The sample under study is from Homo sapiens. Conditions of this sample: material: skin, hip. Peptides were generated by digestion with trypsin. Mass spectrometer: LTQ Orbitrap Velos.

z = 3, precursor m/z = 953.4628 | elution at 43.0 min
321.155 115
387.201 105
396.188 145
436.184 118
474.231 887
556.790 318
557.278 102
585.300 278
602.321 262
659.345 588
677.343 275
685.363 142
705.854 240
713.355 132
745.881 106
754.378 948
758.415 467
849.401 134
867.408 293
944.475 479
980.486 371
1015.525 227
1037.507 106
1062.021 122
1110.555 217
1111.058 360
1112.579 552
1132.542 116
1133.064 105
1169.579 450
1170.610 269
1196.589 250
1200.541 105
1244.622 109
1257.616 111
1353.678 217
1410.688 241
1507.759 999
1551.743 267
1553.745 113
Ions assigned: 396.19 internal-QGPP(ox); 474.23 y4; 556.79 y11²⁺; 585.30 y12²⁺; 602.32 y5; 659.35 y6; 677.34 y14²⁺; 705.85 y15²⁺; 754.38 y16²⁺; 758.42 y7; 944.48 y9; 1015.53 y10; 1062.02 y22²⁺; 1110.56 y23²⁺; 1111.06 y23²⁺ 13C; 1112.58 y11; 1169.58 y12; 1353.68 y14; 1410.69 y15; 1507.76 y16
Shortlist:
1. GEQGPP(ox)GPP(ox)GFQGLPGPSGPAGEVGKP(ox)GER, probability 35%